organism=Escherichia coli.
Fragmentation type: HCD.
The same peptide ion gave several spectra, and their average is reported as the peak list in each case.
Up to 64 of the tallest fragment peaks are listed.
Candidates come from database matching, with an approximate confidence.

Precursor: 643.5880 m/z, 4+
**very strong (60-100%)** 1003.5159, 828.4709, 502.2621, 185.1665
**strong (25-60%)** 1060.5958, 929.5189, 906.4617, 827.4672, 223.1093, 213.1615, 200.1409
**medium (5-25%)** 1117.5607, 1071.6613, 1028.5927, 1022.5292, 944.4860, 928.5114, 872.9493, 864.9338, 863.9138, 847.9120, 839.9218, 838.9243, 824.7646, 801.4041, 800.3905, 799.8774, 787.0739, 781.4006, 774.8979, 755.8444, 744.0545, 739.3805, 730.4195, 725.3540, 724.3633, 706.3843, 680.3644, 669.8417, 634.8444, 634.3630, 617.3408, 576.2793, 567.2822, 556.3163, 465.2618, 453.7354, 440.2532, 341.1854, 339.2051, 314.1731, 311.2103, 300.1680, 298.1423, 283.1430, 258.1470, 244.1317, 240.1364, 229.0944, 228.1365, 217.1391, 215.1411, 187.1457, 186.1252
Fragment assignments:
567.2822  y5
680.3644  y6
906.4617  y8
453.7354  y8++
1003.5159  y9
502.2621  y9++
1117.5607  y10
724.3633  y13++
872.9493  y16++
1022.5292  y19++
744.0545  y21+++
787.0739  y22+++
824.7646  y23+++
213.1615  b2
827.4672  b8
258.1470  y2-H2O
185.1665  a2
186.1252  GK internal
244.1317  DK internal
300.1680  NGK internal
Hits: {"VLESVNGKPVTSDKNPPEISFGEK": "99%"}
Explained intensity: 44%
Cleavages seen: 11 of 23
Protein match: Heat shock protein HslJ (hslJ, P52644)
Organism: Escherichia coli